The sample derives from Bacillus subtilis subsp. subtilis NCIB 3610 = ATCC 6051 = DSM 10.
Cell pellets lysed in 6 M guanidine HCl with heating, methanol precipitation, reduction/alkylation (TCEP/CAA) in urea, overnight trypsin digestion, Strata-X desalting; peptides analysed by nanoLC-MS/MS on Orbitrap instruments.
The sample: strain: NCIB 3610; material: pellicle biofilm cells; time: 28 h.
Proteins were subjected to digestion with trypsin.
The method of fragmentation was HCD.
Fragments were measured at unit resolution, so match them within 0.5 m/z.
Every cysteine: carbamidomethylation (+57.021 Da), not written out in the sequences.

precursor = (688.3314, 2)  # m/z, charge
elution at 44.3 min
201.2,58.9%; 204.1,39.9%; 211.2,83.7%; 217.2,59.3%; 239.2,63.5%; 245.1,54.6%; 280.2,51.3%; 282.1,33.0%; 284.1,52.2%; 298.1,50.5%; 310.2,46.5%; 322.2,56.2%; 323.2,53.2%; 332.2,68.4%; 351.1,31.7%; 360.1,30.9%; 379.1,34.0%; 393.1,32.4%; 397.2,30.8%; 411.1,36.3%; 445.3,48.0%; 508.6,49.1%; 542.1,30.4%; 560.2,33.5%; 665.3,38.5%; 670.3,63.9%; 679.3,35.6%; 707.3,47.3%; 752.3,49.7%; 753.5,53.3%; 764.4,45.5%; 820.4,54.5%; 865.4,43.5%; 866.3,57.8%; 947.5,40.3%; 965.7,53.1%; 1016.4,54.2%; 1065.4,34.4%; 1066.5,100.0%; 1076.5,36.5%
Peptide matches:
1. DEDPVLFFEHK (very strong)
Monoisotopic mass: 1374.6456 Da; Intensity explained: 25%; Protein's organism: Bacillus subtilis; Observed mass: 1374.648 Da; Residues whose order the peaks leave open: D1-E2, P4-V5, F8-E9, H10-K11
Fragment ions: [(284.1, "y2"), (560.2, "y4"), (707.3, "y5"), (820.4, "y6"), (1016.4, "y8"), (245.1, "b2"), (360.1, "b3"), (217.2, "a2"), (332.2, "a3"), (679.3, "prec-18^2")]